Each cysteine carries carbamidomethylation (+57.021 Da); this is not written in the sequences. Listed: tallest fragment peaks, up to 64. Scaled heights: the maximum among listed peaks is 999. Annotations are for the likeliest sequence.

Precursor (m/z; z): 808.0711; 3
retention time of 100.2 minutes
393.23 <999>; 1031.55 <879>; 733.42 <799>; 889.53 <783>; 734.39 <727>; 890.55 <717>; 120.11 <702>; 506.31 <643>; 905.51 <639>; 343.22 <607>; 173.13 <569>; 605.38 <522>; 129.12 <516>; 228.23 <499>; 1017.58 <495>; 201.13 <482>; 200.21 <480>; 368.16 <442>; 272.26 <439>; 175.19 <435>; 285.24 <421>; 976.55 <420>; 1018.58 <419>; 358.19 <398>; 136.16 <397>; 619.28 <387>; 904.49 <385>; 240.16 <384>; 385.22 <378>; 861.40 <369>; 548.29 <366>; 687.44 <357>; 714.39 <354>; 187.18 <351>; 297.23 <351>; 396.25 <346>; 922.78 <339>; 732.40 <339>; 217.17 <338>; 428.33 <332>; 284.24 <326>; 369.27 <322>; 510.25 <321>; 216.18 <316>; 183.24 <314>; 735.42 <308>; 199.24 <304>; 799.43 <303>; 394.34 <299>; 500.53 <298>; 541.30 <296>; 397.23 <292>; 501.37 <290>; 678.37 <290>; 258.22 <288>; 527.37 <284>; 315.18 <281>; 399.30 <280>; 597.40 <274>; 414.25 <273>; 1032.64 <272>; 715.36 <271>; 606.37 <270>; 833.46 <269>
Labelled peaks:
y3: 393.23
y6: 733.42
y8: 889.53
immonium F: 120.11
y4: 506.31
y5: 605.38
y9: 1017.58
y1: 175.19
y16 2+: 904.49
b2-H2O: 240.16
b8: 861.40
b7: 714.39
b4-H2O: 396.25
b5-H2O: 510.25
y3 isotope: 394.34
b2: 258.22
b3: 315.18
b4: 414.25
y5 isotope: 606.37
a8: 833.46
Top hit: EQGVNSVFSQLSEQGVQVLSMR
ID confidence: 0.99
Calculated monoisotopic mass: 2421.1958 Da | Bond coverage: 13 of 21 | Order not fixed by the main ion series: E1-Q2, N5-S6, S9-E13, G15-V16, S20-M21

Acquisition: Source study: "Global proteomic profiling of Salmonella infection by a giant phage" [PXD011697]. The sample originates from Salmonella phage SPN3US. Sample details: material: cells; medium: M9CA medium with glucose. Proteins were subjected to digestion with trypsin. The experiment used Orbitrap Fusion Lumos as its mass spectrometer. Fragment m/z values are accurate only to about 0.5.